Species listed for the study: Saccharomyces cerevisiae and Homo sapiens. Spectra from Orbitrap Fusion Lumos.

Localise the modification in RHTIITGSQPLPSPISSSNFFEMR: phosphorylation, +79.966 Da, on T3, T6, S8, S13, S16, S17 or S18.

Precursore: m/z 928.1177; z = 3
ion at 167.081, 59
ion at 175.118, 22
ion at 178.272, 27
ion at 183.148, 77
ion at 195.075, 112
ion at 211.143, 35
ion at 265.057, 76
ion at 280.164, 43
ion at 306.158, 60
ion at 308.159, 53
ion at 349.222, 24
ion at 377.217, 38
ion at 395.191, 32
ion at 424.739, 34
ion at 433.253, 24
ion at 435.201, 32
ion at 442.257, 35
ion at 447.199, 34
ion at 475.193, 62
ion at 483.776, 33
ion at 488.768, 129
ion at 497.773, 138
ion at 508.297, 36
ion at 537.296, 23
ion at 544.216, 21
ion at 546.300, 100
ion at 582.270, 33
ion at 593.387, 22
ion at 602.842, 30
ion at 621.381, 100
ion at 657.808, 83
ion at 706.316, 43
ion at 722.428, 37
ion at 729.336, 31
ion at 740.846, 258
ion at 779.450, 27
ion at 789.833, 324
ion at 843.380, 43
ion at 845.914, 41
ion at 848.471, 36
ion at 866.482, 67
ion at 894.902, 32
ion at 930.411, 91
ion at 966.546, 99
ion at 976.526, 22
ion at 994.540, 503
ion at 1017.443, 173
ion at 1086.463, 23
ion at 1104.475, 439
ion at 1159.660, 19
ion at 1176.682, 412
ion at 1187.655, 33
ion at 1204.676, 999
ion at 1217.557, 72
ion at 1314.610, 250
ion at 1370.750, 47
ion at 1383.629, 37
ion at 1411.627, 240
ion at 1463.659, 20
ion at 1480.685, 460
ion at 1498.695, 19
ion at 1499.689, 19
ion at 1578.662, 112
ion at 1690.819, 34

It is S13, and not S16, that fits y11^2 at 657.808, y9 at 1104.475 and y11 at 1314.610. The evidence from y8 at 1017.443, y9 at 1104.475 and y11 at 1314.610 fits S13 and not S17. ion(s): y13^2 at 789.833, b9 at 994.540 and b11 at 1204.676 | fits: S13 | does not fit: S8. The peptide is RHTIITGSQPLPS[+79.9663]PISSSNFFEMR, with the modification on S13.

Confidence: secure
Ions assigned: y1 175.118, int PL-28 183.148, int PL 211.143, int PS[+79.9663] 265.057, y2 306.158, b8-18^2 424.739, y3 435.201, int PLPS[+79.9663] 475.193, b9-18^2 488.768, b9^2 497.773, b4 508.297, b10-18^2 537.296, b10^2 546.300, y4 582.270, a5 593.387, b11^2 602.842, b5 621.381, y11^2 657.808, b6 722.428, y5 729.336, y13-98^2 740.846, b7 779.450, y13^2 789.833, y6 843.380, y15-98^2 845.914, b8-18 848.471, b8 866.482, y15^2 894.902, y7 930.411, a9 966.546, b9-18 976.526, b9 994.540, y8 1017.443, y9-18 1086.463, y9 1104.475, a11 1176.682, b11-17 1187.655, b11 1204.676, y10 1217.557, y11 1314.610, b13-98 1370.750, y12-98 1383.629, y13-98 1480.685, y13 1578.662, y15-98 1690.819